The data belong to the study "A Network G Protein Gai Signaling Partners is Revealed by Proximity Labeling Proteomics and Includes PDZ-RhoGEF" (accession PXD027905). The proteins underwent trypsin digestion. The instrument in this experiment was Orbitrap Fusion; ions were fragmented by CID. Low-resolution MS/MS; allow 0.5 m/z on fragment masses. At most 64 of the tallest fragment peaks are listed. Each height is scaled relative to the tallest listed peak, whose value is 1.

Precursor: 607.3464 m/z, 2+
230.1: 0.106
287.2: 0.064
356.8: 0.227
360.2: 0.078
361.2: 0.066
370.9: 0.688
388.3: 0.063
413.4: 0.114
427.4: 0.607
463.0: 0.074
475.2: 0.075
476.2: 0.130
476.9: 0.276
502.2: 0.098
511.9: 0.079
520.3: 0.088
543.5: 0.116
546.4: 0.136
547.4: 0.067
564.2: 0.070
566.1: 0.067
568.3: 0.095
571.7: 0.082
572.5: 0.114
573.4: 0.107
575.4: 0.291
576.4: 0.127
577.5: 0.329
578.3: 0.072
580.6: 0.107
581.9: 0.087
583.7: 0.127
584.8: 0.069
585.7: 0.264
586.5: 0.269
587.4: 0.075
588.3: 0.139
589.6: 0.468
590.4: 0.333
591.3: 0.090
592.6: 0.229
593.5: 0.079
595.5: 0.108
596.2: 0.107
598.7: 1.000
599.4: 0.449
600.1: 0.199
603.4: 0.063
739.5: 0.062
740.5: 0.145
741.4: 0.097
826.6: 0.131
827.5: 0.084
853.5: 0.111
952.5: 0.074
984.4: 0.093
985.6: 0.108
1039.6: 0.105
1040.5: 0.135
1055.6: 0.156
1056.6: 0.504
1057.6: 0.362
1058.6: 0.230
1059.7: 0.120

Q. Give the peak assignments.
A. 287.2 b1, 360.2 a2, 388.3 b2, 427.4 b7++, 475.2 b3, 546.4 b4, 598.7 p-H2O++, 603.4 b5, 739.5 y7, 740.5 b6, 826.6 y8, 827.5 y8 13C, 853.5 b7, 952.5 b8, 1039.6 b9

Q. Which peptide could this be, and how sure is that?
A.
1. [TMT6plex]-GTSAGHLVSR, very strong

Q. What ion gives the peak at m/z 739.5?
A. m/z 739.5 is y7: the last 7 residues (AGHLVSR), charge 1+.

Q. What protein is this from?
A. Protocadherin gamma-C3 (PCDHGC3, Q9UN70), residues 583 to 592.

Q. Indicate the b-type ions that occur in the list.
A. b1, b2, b3, b4, b5, b6, b7, b8 and b9.